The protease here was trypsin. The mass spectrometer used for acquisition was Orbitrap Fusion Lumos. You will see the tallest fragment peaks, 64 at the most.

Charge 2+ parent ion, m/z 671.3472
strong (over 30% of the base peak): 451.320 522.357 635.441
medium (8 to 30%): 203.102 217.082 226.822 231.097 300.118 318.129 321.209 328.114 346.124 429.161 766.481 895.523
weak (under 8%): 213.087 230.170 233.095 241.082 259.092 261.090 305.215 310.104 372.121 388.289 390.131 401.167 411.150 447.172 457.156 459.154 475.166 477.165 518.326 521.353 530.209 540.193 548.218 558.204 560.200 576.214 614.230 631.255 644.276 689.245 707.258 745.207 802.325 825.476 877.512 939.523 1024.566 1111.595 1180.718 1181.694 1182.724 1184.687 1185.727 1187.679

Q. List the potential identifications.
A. TESEEMLAK[TMTpro]
Probability correct: 0.99

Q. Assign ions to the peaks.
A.
a2	203.102
b2-H2O	213.087
internal ES	217.082
b2	231.097
internal EM-CO	233.095
internal EE-H2O	241.082
internal EE	259.092
internal EM	261.090
b3-H2O	300.118
tag ion	305.215
b3	318.129
internal ESE-H2O	328.114
internal ESE	346.124
internal EEM-H2O	372.121
internal EEM	390.131
b4-H2O	429.161
b4	447.172
y1	451.320
internal ESEE	475.166
internal SEEM	477.165
y2	522.357
a5	548.218
b5-H2O	558.204
b5	576.214
y3	635.441
b6-H2O	689.245
b6	707.258
y4	766.481
b7-H2O	802.325
y5-H2O	877.512
y5	895.523
y6	1024.566
y7	1111.595